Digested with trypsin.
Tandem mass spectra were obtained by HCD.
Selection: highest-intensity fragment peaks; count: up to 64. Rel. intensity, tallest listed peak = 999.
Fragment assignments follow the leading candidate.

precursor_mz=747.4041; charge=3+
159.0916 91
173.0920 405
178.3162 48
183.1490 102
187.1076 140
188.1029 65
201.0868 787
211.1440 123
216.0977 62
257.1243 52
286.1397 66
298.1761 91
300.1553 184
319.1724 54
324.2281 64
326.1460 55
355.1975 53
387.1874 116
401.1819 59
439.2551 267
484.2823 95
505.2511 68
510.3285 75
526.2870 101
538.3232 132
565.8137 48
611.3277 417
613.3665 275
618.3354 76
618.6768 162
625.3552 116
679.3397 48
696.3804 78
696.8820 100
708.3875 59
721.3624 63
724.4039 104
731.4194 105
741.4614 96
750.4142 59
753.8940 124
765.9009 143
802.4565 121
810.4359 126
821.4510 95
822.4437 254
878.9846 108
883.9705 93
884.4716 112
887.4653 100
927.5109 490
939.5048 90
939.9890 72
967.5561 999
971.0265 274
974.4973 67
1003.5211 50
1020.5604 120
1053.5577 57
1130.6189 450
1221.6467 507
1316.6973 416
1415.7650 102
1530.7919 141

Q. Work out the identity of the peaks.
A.
159.09: imm. W
173.09: a2
183.15: int PL-28
187.11: int VS
201.09: b2
211.14: int PL
257.12: int NAA
298.18: int SPL
300.16: b3
324.23: int PLL
355.20: int PEK
387.19: b4
401.18: int DVW
439.26: int PLLD
484.28: y9^2
538.32: int PLLDV
565.81: y10^2
613.37: y6
708.39: y12^2
724.40: int PLLDVW
741.46: y7
765.90: y13^2
822.44: y14^2
878.98: y15^2
927.51: y16^2
967.56: y9
971.03: y17^2
1003.52: b18-17^2
1020.56: y18^2
1130.62: y10
1316.70: y11
1415.77: y12
1530.79: y13

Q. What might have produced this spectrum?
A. AEVSPLLDVWYPEKPINAAK
P(correct): 99%
Apparently also in the isolation window: NTQQFLDGLPANHALLWGSR/3 at m/z 746.72, with b2 216.10, y3 319.17, y4 505.25, y5 618.34, y6 731.42, y7 802.46, y9 1053.56, y11 1221.65